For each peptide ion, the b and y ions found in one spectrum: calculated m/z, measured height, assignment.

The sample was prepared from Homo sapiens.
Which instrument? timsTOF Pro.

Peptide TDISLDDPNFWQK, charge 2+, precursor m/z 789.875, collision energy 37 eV
217.082 57 b2
330.166 80 b3
417.198 86 b4
461.251 43 y3
608.319 34 y4
645.309 49 b6
722.362 18 y5
760.336 49 b7
819.415 100 y6
934.442 28 y7
971.432 18 b9
1049.469 31 y8
1118.500 24 b10
1162.553 53 y9
1249.585 30 y10

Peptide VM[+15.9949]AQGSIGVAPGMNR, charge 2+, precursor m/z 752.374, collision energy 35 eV
446.207 60 b4
477.224 45 y4
574.277 63 y5
590.260 63 b6
645.314 64 y6
744.382 83 y7
801.404 100 y8
859.434 31 b9
914.488 54 y9
930.471 58 b10
1001.520 17 y10
1257.637 46 y13

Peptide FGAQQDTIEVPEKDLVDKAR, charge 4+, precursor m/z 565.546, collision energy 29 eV
205.097 41 b2
276.134 36 b3
374.251 9 y3
404.193 23 b4
472.780 38 y8(2+)
489.278 58 y4
532.251 38 b5
537.301 29 y9(2+)
585.828 100 y10(2+)
588.346 33 y5
635.362 37 y11(2+)
647.278 71 b6
699.883 94 y12(2+)
701.430 41 y6
748.326 21 b7
756.425 53 y13(2+)
806.949 42 y14(2+)
816.457 54 y7
861.410 23 b8
864.462 47 y15(2+)
928.492 31 y16(2+)
944.552 29 y8
990.453 24 b9
1073.595 29 y9
1089.521 35 b10
1170.648 28 y10

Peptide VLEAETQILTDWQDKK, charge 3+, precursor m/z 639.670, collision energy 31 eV
275.208 100 y2
342.202 60 b3
390.235 81 y3
410.203 57 y6(2+)
518.293 47 y4
573.811 78 y9(2+)
643.330 53 b6
688.364 35 y11(2+)
704.373 55 y5
752.886 74 y12(2+)
788.404 60 y13(2+)
819.400 8 y6
852.926 78 y14(2+)
884.472 61 b8
909.468 34 y15(2+)
920.447 49 y7
1033.531 38 y8
1146.615 66 y9

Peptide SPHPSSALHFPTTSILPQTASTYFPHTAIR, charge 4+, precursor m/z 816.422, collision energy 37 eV
322.151 55 b3
347.703 68 y6(2+)
421.238 56 y7(2+)
457.728 64 b9(2+)
460.288 43 y4
531.262 38 b10(2+)
553.293 100 y9(2+)
579.788 61 b11(2+)
596.809 42 y10(2+)
597.347 35 y5
630.312 49 b12(2+)
664.305 46 b7
694.399 44 y6
724.352 56 b14(2+)
777.389 74 b8
780.894 59 b15(2+)
795.407 44 y14(2+)
837.436 56 b16(2+)
841.468 42 y7
851.949 74 y15(2+)
914.448 18 b9
1002.531 39 y18(2+)
1079.550 38 b21(2+)
1192.611 31 y10

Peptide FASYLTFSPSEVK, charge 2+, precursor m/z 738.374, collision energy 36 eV
219.113 76 b2
306.145 93 b3
462.256 71 y4
469.208 37 b4
559.309 68 y5
582.292 20 b5
646.341 69 y6
793.409 77 y7
894.457 100 y8
1007.541 40 y9
1101.525 8 b10
1257.636 36 y11
1329.636 14 b12

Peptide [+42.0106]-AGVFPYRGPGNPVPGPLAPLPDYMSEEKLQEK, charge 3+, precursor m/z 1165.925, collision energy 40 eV
417.213 28 b4
514.266 46 b5
579.788 73 b11(2+)
677.849 52 b13(2+)
853.919 80 y14(2+)
859.954 54 b17(2+)
889.438 31 y15(2+)
890.452 64 b8
990.510 62 y8
1023.017 100 y18(2+)
1044.526 29 b10
1071.543 33 y19(2+)
1158.569 32 b11
1354.690 27 b13

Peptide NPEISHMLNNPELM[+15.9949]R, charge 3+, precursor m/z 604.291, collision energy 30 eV
331.171 74 y5(2+)
341.146 69 b3
435.238 49 y3
454.230 64 b4
461.726 46 b8(2+)
518.748 82 b9(2+)
661.334 33 y5
678.321 42 b6
679.321 59 y11(2+)
745.359 100 b13(2+)
775.377 45 y6
889.420 43 y7
922.445 33 b8
1036.488 19 b9

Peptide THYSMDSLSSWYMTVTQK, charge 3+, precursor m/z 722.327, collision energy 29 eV
239.114 38 b2
275.171 13 y2
354.191 82 y6(2+)
376.219 100 y3
435.723 94 y7(2+)
468.200 73 b8(2+)
475.287 33 y4
489.209 65 b4
511.716 53 b9(2+)
528.763 63 y8(2+)
576.335 93 y5
620.250 59 b5
648.272 42 b11(2+)
707.376 94 y6
729.803 76 b12(2+)
735.277 69 b6
822.309 46 b7
870.439 74 y7
895.382 22 b15(2+)
935.393 34 b8
1022.425 46 b9
1056.518 42 y8
1109.457 17 b10
1143.550 28 y9
1230.582 22 y10

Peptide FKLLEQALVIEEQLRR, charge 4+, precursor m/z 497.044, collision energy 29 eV
351.206 54 y5(2+)
389.255 57 b3
415.728 82 y6(2+)
472.270 92 y7(2+)
521.804 72 y8(2+)
521.818 57 b9(2+)
578.346 62 y9(2+)
613.864 13 y10(2+)
677.894 100 y11(2+)
742.415 69 y12(2+)
759.440 32 b6
830.448 40 y6
830.477 57 b7
943.532 23 y7
943.561 16 b8

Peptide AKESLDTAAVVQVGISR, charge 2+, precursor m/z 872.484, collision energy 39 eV
416.214 42 b4
432.257 99 y4
529.298 58 b5
644.325 98 b6
659.383 100 y6
758.452 25 y7
816.410 22 b8
857.520 57 y8
887.447 57 b9
928.557 70 y9
986.515 42 b10
999.595 76 y10
1085.584 40 b11
1100.642 45 y11
1215.669 45 y12

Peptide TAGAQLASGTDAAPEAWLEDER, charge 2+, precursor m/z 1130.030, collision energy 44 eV
419.188 100 y3
429.209 70 b5
542.293 54 b6
548.231 64 y4
613.330 42 b7
661.315 53 y5
847.394 91 y6
973.458 10 b11
1115.533 43 b13
1144.527 24 y9
1215.564 55 y10

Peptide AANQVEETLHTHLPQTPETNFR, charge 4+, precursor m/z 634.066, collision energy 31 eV
322.187 46 y2
382.190 100 y6(2+)
385.183 27 b4
484.251 49 b5
496.743 42 y8(2+)
537.278 44 y4
545.270 54 y9(2+)
601.812 49 y10(2+)
666.321 61 y5
670.341 48 y11(2+)
720.865 51 y12(2+)
722.863 36 b13(2+)
763.373 93 y6
789.395 38 y13(2+)
835.418 20 b15(2+)
845.937 29 y14(2+)
864.421 21 y7
885.942 39 b16(2+)
960.982 23 y16(2+)
992.480 30 y8
1025.503 42 y17(2+)
1089.532 23 y9
1202.616 26 y10
1339.675 11 y11